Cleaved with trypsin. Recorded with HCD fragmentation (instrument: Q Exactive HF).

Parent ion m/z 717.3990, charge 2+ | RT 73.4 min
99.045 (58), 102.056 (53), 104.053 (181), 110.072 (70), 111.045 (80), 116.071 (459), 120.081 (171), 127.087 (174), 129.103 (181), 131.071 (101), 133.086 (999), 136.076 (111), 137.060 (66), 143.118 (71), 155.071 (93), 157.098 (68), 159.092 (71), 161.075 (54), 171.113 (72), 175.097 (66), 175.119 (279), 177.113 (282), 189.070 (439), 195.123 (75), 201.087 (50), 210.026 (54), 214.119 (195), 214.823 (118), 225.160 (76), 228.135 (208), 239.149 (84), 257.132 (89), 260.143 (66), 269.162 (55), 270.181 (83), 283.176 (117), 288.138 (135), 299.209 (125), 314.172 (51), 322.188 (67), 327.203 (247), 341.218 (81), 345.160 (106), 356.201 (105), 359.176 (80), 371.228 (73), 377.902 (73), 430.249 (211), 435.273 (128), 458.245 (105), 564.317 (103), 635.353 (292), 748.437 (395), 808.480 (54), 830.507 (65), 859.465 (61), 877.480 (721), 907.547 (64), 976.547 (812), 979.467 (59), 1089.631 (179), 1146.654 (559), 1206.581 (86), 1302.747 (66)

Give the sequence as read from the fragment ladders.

The precursor at m/z 717.3990 with charge 2+ has a neutral mass of 1432.783 Da.

y series, read from the C-terminus, starting from water plus a proton (19.018):
y1 175.119: +156.101 = R
y2 322.188: +147.069 = F
y3 435.273: +113.085 = L/I
y4 564.317: +129.044 = E
y5 635.353: +71.036 = A
y6 748.437: +113.084 = L/I
y7 877.480: +129.043 = E
y8 976.547: +99.067 = V
y9 1089.631: +113.084 = L/I
y10 1146.654: +57.023 = G
y(n) 1302.747: +156.093 = a mass that would fit R, or G + V
End of the y ladder to MH+: 131.04 = M

b ladder as read from the N-terminus, with a proton (1.007) as the base:
b2 189.070: +188.063 = a mass that would fit G + M, or S + T
b3 288.138: +99.068 = V
b4 345.160: +57.022 = G
b5 458.245: +113.085 = L/I

Across the two ladders, b 189.070 to the complement of y 1302.747: 57.02 = G

The matching peptide is MGVGLVELAELFR; 1432.775 Da is its calculated mass. The mass differences alone cannot distinguish L from I.

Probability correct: 99%
Fragment assignments: 175.12 is y1+ | 322.19 is y2+ | 435.27 is y3+ | 564.32 is y4+ | 635.35 is y5+ | 748.44 is y6+ | 877.48 is y7+ | 976.55 is y8+ | 1089.63 is y9+ | 1146.65 is y10+ | 1302.75 is y12+ | 189.07 is b2+ | 288.14 is b3+ | 345.16 is b4+ | 458.25 is b5+ | 859.47 is y7-H2O+ | 161.08 is a2+ | 260.14 is a3+ | 430.25 is a5+ | 129.10 is int(GV-CO) | 143.12 is int(GL-CO) | 157.10 is int(GV) | 171.11 is int(GL) | 201.09 is int(AE) | 214.12 is int(GVG) | 270.18 is int(VGL) | 314.17 is int(ELA) | 327.20 is int(GVGL) | 102.06 is imm E | 104.05 is imm M | 120.08 is imm F